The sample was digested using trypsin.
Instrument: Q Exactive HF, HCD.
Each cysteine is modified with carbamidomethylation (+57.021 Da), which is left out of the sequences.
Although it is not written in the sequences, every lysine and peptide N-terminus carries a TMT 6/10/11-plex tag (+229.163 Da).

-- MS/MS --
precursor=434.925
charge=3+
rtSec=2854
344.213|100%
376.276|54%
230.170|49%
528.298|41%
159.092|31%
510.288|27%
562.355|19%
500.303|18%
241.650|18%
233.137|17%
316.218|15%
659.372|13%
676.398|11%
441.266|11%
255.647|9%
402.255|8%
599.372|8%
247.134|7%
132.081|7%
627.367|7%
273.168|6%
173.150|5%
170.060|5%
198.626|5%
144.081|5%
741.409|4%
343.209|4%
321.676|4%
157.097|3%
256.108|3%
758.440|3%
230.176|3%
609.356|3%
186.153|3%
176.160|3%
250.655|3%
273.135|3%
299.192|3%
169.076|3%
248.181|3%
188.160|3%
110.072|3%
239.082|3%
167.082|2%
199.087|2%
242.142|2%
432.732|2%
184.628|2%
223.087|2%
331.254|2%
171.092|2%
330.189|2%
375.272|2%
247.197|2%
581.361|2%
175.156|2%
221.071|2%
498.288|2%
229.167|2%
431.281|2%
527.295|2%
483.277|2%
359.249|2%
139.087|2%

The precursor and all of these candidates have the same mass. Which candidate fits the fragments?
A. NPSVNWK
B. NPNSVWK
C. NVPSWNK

Best fit: A

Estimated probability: 99%
Matched peaks:
376.28: y1 +K
562.36: y2 +W
676.40: y3 +N
344.21: b1 +N
441.27: b2 +P
528.30: b3 +S
627.37: b4 +V
741.41: b5 +N
359.25: y1-NH3
273.17: y2-NH3++
659.37: y3-NH3
330.19: y3-NH3++
758.44: y4-NH3
510.29: b3-H2O
609.36: b4-H2O
316.22: a1
500.30: a3
599.37: a4
159.09: Imm-W
230.17: tag ion